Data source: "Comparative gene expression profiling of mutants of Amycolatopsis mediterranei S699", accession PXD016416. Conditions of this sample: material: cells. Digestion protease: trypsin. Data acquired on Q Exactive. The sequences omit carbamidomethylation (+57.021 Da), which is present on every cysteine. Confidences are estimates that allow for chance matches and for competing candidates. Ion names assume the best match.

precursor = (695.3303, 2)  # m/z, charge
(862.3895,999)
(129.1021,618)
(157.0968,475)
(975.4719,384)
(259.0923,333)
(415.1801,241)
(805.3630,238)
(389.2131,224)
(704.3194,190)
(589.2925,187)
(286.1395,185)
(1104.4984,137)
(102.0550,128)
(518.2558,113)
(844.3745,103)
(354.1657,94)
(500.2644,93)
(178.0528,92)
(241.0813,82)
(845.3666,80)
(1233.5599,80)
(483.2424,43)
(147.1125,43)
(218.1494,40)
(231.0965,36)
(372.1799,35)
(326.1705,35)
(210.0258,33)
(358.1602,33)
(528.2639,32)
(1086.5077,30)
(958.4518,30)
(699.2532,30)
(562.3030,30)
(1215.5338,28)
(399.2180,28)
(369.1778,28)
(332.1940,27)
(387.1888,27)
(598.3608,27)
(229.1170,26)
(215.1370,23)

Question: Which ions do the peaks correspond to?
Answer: 147.1125 (y1 +K), 218.1494 (y2 +A), 332.1940 (y3 +N), 389.2131 (y4 +G), 518.2558 (y5 +E), 589.2925 (y6 +A), 704.3194 (y7 +D), 805.3630 (y8 +T), 862.3895 (y9 +G), 975.4719 (y10 +L), 1233.5599 (y12 +EE), 157.0968 (b2 +GV), 286.1395 (b3 +E), 415.1801 (b4 +E), 528.2639 (b5 +L), 844.3745 (y9-H2O), 845.3666 (y9-NH3), 958.4518 (y10-NH3), 1086.5077 (y11-H2O), 129.1021 (a2), 387.1888 (a4), 229.1170 (int(VE)), 231.0965 (int(EE-CO)), 241.0813 (int(EE-H2O)), 259.0923 (int(EE)), 358.1602 (int(VEE)), 102.0550 (imm E)

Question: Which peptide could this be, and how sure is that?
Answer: GVEELGTDAEGNAK (99%)

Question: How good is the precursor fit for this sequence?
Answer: The calculated m/z comes out at 695.3283, for an error of +2.9 ppm.

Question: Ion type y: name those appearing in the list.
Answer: y1, y2, y3, y4, y5, y6, y7, y8, y9, y10 and y12.